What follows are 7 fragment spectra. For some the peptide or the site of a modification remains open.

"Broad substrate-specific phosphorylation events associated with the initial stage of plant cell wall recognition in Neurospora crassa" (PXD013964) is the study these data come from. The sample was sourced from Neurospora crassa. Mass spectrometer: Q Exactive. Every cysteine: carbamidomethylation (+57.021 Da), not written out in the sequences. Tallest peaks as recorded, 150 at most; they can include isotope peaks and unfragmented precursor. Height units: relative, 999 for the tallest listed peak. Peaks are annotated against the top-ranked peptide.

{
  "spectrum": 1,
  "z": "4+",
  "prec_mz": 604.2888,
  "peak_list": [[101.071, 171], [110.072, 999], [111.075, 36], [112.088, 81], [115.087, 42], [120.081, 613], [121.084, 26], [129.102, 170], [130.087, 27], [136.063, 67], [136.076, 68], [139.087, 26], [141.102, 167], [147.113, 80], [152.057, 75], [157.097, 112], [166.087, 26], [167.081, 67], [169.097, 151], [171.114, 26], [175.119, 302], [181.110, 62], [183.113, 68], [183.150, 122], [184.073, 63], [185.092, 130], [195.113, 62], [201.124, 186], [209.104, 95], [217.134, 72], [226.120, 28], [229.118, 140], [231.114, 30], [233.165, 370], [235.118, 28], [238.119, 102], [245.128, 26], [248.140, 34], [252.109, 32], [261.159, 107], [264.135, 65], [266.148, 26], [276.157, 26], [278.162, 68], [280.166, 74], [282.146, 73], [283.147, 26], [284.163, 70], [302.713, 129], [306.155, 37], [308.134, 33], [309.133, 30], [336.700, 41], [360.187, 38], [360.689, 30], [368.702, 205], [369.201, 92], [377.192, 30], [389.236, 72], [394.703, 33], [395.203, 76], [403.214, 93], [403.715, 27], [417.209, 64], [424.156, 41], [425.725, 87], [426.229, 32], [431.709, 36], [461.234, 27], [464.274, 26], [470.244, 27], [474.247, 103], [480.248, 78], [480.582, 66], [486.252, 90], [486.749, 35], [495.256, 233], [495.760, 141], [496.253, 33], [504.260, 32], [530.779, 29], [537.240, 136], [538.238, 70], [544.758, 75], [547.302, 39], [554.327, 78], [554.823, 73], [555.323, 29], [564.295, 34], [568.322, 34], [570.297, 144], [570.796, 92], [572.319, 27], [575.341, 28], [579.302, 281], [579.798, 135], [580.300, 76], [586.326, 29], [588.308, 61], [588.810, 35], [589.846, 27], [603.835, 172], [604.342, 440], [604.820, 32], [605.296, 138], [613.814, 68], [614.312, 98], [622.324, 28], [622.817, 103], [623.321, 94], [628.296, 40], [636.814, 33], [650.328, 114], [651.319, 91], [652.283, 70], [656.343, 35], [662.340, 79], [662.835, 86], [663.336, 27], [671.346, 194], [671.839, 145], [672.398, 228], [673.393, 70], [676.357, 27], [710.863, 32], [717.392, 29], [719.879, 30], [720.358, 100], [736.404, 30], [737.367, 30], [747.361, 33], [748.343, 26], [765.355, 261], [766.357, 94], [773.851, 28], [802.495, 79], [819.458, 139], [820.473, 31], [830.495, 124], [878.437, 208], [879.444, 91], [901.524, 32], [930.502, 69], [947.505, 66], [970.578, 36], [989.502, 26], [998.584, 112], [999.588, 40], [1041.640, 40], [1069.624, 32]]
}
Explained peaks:
ion	m/z
y1 +R	175.119
y3(3+) +GR	130.087
y6 +PHN	736.404
y6(2+)	368.702
y11(2+)	628.296
y13(2+) +PS	720.358
b2 +LD	229.118
b6	651.319
b7 +N	765.355
b8 +L	878.437
b21(3+)	747.361
y5-NH3	622.324
y6-NH3(2+)	360.187
y7-H3PO4(2+)	403.214
y9-H3PO4	989.502
y9-H3PO4(2+)	495.256
y10-H3PO4(2+)	530.779
y11-H3PO4(2+)	579.302
y12-H3PO4(2+)	622.817
y13-H3PO4(2+)	671.346
y14-H3PO4(2+)	719.879
y18-H3PO4(2+)	930.502
b5-H2O	496.253
b7-NH3	748.343
a2	201.124
a6	623.321
a7	737.367
int PPS-H2O	264.135
int PAP	266.148
int PPS	282.146
int GHN	309.133
int DGHN	424.156
immonium H	110.072
immonium R-NH3	112.088
immonium H iso1	111.075
int PPS iso1	283.147
y6-NH3(2+) iso1	360.689
y6(2+) iso1	369.201
y7-H3PO4(2+) iso1	403.715
y9-H3PO4(2+) iso1	495.760
y11-H3PO4(2+) iso1	579.798
y11-H3PO4(2+) iso2	580.300
y13-H3PO4(2+) iso1	671.839
b7 iso1	766.357
b8 iso1	879.444
Sequence: LDLDGHNLPPSPAPSS[+79.9663]PHNGRR (fairly high)
Modifications: phosphorylation on S16; Backbone bonds with an ion: 9 of 21; Order not fixed by the main ion series: L1-D2, L3-H6, P10-S11, P12-S16, P17-N19, G20-R21

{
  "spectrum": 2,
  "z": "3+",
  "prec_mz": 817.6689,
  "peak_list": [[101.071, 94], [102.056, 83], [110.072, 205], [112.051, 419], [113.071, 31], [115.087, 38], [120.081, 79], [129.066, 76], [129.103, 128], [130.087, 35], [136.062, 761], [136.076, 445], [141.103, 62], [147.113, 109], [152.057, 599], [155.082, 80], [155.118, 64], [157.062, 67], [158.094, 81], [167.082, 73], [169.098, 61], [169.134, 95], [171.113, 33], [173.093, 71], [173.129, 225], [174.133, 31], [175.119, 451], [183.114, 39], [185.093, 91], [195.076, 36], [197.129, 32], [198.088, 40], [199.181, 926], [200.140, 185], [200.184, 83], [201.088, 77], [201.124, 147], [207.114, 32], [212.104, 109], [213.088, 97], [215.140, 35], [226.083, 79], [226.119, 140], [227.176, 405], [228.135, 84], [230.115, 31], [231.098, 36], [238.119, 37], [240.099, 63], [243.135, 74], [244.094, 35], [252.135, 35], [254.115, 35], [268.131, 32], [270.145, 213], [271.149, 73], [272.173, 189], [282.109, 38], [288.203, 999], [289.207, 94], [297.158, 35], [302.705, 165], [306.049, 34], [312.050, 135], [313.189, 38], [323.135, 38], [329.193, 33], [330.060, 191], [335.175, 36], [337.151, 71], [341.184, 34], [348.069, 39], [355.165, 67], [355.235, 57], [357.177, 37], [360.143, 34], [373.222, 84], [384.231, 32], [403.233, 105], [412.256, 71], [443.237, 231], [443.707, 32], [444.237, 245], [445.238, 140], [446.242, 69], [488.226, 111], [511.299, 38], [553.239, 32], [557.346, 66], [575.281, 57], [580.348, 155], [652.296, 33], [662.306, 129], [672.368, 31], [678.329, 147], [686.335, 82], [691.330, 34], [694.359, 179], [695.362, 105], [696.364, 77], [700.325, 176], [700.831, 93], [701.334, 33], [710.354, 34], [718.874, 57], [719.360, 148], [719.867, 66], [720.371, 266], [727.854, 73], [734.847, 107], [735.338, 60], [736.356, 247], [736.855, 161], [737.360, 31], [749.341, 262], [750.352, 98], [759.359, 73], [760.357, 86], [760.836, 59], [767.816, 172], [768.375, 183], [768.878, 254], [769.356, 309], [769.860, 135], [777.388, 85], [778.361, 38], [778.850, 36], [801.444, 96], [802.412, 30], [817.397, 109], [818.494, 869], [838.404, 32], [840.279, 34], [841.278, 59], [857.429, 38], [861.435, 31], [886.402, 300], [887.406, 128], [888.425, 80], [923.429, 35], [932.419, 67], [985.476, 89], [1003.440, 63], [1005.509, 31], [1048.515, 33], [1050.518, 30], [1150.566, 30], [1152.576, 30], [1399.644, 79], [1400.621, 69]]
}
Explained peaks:
ion	m/z
y1 +R	175.119
y2 +L	288.203
y3 +D	403.233
y5 +GD	575.281
y6 +S	662.306
y7 +S	749.341
y8 +H	886.402
y8(2+)	443.707
y9 +V	985.476
y13	1399.644
y13(2+)	700.325
b2 +LI	227.176
y1-NH3	158.094
y13-H2O(2+)	691.330
y14-H3PO4(2+)	734.847
y15-H3PO4(2+)	778.361
a2	199.181
immonium E	102.056
immonium H	110.072
a2 iso1	200.184
y2 iso1	289.207
y13(2+) iso1	700.831
y13(2+) iso2	701.334
y14-H3PO4(2+) iso1	735.338
y7 iso1	750.352
y15-H3PO4(2+) iso1	778.850
y8 iso1	887.406
Sequence: LIETS[+79.9663]SSSS[+79.9663]PTSEVHSSGDDLR (very low); else LIET[+79.9663]SSSSS[+79.9663]PTSEVHSSGDDLR (very low); else LIETSS[+79.9663]SSS[+79.9663]PTSEVHSSGDDLR (very low); else LIETSSS[+79.9663]SS[+79.9663]PTSEVHSSGDDLR (very low)

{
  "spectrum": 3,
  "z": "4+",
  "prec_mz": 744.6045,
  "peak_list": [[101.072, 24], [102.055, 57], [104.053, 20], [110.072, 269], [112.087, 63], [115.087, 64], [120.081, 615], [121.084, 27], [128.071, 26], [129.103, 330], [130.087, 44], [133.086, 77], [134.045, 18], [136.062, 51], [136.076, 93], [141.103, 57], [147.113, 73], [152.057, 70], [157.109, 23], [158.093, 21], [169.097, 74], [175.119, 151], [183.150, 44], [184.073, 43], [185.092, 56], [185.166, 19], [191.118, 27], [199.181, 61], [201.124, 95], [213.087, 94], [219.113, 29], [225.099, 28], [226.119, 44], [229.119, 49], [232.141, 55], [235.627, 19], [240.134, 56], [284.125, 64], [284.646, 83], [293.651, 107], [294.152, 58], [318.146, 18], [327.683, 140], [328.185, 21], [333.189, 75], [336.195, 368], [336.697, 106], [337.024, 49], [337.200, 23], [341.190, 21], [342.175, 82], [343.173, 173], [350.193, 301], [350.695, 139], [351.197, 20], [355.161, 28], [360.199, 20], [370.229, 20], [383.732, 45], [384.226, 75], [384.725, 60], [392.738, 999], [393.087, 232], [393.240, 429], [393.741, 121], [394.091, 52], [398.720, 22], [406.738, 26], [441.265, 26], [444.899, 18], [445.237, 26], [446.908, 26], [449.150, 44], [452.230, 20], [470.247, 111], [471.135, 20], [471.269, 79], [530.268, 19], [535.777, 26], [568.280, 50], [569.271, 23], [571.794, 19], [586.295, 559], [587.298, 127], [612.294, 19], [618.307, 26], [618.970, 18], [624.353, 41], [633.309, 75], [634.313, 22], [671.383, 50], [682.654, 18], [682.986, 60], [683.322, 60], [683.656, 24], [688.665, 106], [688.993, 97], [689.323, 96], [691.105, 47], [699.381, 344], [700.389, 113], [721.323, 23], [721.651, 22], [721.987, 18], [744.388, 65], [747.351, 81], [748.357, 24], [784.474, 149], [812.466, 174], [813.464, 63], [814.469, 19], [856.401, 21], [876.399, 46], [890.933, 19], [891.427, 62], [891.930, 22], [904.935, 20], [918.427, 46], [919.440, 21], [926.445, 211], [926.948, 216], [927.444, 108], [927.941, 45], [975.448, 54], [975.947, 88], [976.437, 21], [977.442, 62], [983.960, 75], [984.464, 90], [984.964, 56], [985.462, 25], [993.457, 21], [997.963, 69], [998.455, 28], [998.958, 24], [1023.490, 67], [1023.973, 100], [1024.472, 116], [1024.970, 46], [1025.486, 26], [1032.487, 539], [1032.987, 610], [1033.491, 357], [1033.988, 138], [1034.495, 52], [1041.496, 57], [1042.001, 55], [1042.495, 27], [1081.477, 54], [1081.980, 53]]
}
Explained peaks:
ion	m/z
y1 +R	175.119
y2 +G	232.141
y3 +T	333.189
y4 +H	470.247
y4(2+)	235.627
y5 +Y	633.309
y6 +N	747.351
y7 +E	876.399
y8 +T	977.442
y16(2+)	975.448
y18(2+) +PD	1081.477
y18(3+)	721.323
b3 +RAD	343.173
b4 +K	471.269
b5 +D	586.295
b5(2+)	293.651
b6 +I	699.381
b6(2+)	350.193
b7 +I	812.466
b7(2+)	406.738
y1-H2O	157.109
y1-NH3	158.093
y4-H2O	452.230
y15-H3PO4(2+)	890.933
y16-H3PO4(2+)	926.445
y17-H3PO4(2+)	983.960
y18-H3PO4(2+)	1032.487
b5-H2O	568.280
b5-NH3	569.271
b5-H2O(2+)	284.646
b6-H2O(2+)	341.190
a6	671.383
a7	784.474
int PD-CO	185.092
int DI-CO	201.124
int PD	213.087
int DI	229.119
int PDA	284.125
int PDAA	355.161
int PDAAIR	624.353
immonium Q	101.072
immonium E	102.055
immonium H	110.072
immonium R-NH3	112.087
immonium Y	136.076
b5(2+) iso1	294.152
b6(2+) iso1	350.695
b6(2+) iso2	351.197
b5 iso1	587.298
y5 iso1	634.313
b6 iso1	700.389
y18(3+) iso1	721.651
y18(3+) iso2	721.987
y6 iso1	748.357
b7 iso1	813.464
b7 iso2	814.469
y15-H3PO4(2+) iso1	891.427
y15-H3PO4(2+) iso2	891.930
y16-H3PO4(2+) iso1	926.948
y16-H3PO4(2+) iso2	927.444
y16-H3PO4(2+) iso3	927.941
y16(2+) iso1	975.947
y16(2+) iso2	976.437
y17-H3PO4(2+) iso1	984.464
y17-H3PO4(2+) iso2	984.964
y17-H3PO4(2+) iso3	985.462
y18-H3PO4(2+) iso1	1032.987
y18-H3PO4(2+) iso2	1033.491
y18-H3PO4(2+) iso3	1033.988
y18(2+) iso1	1081.980
Sequence: RADKDIIPDAAIRHS[+79.9663]QETENYHTGR at M+2 (fairly high)
Modifications: phosphorylation on S15; Backbone bonds with an ion: 14 of 24; Order not fixed by the main ion series: R1-D3, P8-D9, A10-E17

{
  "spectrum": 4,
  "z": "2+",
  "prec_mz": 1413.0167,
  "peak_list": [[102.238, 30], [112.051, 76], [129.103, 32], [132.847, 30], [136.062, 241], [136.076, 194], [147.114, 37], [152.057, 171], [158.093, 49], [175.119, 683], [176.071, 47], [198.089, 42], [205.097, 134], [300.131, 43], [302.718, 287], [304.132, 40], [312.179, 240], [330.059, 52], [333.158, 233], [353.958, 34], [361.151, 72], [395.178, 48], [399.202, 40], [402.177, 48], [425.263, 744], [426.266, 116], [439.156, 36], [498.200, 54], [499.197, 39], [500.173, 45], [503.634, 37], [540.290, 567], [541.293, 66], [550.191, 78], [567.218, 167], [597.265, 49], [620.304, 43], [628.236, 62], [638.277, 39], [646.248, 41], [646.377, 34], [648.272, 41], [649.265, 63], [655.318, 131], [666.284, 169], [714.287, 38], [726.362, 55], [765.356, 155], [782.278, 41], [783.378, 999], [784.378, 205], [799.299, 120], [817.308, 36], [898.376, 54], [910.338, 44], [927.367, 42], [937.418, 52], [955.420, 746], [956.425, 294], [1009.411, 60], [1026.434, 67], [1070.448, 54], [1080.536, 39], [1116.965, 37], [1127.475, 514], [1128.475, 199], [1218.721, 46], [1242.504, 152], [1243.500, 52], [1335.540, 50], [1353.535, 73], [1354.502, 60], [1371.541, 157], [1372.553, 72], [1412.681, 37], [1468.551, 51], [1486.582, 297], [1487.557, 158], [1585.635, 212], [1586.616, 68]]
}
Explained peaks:
ion	m/z
y1 +R	175.119
y2 +H	312.179
y3 +L	425.263
y4 +D	540.290
y5 +D	655.318
y6 +A	726.362
y7 +G	783.378
y9 +GD	955.420
y10 +D	1070.448
y11 +G	1127.475
y12 +D	1242.504
y13 +E	1371.541
y14 +D	1486.582
y15 +V	1585.635
y1-NH3	158.093
y7-H2O	765.356
y9-H2O	937.418
y13-H2O	1353.535
y13-NH3	1354.502
y14-H2O	1468.551
y25-H3PO4(2+)	1335.540
b3-H2O	198.089
b4-H2O	361.151
int NGQ	300.131
int NGQV	399.202
immonium Y	136.076
y3 iso1	426.266
y4 iso1	541.293
y7 iso1	784.378
y9 iso1	956.425
y11 iso1	1128.475
y12 iso1	1243.500
y13 iso1	1372.553
y15 iso1	1586.616
Sequence: GASYS[+79.9663]S[+79.9663]ENGQVVDEDGDGDGADDLHR (low); else GAS[+79.9663]YSS[+79.9663]ENGQVVDEDGDGDGADDLHR (very low); else GAS[+79.9663]YS[+79.9663]SENGQVVDEDGDGDGADDLHR (very low)

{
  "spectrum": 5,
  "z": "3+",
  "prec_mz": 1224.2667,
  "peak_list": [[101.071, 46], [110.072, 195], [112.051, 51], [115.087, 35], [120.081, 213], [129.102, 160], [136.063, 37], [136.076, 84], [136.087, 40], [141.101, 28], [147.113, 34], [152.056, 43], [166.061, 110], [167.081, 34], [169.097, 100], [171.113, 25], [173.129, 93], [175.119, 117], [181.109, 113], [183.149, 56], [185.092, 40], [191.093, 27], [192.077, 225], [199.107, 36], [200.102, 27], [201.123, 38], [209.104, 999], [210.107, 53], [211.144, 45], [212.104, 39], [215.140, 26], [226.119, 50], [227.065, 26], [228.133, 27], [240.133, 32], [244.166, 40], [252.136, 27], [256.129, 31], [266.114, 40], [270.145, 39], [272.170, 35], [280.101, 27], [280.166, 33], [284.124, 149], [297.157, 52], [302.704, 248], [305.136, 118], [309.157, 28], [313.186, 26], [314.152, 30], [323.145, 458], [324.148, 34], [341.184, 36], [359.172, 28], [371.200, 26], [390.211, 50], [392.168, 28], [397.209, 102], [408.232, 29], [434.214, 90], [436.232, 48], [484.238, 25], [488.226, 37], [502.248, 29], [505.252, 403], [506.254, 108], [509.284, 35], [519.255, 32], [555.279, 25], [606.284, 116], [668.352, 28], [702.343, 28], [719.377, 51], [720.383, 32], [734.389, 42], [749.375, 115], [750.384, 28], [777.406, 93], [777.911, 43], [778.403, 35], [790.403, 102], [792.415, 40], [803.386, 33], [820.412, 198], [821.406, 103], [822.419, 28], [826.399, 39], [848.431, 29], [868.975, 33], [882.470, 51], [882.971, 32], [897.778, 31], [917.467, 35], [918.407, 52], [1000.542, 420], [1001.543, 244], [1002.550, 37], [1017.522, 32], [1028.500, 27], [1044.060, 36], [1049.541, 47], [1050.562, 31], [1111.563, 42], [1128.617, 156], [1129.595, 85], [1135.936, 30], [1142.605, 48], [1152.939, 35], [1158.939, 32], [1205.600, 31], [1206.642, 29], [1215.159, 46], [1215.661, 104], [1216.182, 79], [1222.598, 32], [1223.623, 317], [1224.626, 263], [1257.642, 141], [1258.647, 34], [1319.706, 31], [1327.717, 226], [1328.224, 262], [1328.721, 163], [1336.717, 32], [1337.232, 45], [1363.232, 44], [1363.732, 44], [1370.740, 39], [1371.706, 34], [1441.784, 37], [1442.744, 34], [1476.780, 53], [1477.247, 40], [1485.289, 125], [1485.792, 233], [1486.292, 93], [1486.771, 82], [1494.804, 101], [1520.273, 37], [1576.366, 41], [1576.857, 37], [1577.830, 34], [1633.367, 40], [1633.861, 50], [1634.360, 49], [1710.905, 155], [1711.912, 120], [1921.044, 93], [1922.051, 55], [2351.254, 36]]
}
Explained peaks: no ion series assigned
Sequence: none found

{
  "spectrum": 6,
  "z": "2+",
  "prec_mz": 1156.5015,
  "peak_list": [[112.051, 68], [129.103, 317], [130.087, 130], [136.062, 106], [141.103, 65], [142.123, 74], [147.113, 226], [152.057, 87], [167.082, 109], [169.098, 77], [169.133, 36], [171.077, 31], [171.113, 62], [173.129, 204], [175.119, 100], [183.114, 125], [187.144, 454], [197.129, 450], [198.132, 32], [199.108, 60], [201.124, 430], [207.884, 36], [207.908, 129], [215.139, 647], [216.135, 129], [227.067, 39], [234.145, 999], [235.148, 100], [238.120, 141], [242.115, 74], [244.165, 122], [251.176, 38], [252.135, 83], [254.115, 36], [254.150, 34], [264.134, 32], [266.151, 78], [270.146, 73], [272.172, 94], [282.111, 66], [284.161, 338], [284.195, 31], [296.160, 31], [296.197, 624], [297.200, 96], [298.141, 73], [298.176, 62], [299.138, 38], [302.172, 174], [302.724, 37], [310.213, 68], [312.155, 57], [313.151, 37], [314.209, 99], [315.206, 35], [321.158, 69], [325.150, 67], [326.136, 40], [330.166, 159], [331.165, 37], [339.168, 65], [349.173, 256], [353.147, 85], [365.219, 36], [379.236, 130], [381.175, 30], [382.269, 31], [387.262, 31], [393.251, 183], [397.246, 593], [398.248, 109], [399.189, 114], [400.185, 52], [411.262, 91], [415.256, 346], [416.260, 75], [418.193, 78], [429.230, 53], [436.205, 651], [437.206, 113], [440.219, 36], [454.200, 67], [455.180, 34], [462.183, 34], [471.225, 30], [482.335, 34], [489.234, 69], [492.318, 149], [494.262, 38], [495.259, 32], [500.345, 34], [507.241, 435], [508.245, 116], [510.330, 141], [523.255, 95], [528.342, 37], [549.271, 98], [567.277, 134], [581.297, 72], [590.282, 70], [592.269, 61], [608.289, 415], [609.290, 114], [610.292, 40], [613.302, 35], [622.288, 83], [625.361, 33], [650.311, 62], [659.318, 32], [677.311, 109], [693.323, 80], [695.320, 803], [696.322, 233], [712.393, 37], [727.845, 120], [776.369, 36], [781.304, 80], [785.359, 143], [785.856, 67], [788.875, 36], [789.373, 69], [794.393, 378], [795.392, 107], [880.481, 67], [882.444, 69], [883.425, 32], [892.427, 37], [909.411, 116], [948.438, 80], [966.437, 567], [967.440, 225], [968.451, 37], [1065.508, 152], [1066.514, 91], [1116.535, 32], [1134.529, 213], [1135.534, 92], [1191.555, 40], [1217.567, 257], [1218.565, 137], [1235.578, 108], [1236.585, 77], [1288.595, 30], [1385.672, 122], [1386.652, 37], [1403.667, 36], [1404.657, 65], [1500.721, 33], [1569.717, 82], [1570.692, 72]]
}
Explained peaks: no ion series assigned
Sequence: unassigned

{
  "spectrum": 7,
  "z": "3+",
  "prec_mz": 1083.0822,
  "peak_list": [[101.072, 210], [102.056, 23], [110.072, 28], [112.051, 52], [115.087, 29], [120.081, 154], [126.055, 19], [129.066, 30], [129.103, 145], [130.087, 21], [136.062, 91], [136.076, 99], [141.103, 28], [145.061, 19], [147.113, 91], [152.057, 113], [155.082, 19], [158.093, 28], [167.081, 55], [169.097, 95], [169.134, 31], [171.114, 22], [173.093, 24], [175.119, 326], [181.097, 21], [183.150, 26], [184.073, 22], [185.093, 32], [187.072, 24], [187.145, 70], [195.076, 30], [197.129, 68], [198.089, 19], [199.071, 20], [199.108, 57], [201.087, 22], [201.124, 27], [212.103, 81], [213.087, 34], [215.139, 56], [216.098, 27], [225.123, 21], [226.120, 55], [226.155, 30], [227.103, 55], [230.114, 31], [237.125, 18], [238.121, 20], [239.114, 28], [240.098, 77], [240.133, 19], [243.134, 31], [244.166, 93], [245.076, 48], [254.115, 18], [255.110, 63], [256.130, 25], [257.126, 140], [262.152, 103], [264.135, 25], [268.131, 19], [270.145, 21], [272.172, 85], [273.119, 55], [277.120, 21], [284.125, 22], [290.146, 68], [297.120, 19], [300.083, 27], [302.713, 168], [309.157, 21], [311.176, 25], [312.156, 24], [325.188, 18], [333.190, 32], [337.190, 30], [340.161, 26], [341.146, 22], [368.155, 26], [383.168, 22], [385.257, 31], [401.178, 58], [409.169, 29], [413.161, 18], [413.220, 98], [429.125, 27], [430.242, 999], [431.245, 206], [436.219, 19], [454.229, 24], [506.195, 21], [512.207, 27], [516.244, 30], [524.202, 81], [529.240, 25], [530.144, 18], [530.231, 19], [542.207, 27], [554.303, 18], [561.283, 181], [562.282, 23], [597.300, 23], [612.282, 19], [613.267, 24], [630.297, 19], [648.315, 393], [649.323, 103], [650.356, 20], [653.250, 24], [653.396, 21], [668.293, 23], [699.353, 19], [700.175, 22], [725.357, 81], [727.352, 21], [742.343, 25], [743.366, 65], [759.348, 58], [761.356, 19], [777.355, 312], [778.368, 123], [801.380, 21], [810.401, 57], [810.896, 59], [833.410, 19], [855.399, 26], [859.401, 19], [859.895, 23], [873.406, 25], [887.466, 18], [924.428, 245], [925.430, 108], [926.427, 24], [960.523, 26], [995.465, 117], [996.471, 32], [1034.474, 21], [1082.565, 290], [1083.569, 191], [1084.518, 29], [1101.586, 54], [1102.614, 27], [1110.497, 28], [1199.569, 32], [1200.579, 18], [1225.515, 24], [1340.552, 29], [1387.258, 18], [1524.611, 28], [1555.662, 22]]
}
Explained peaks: no ion series assigned
Sequence: not identified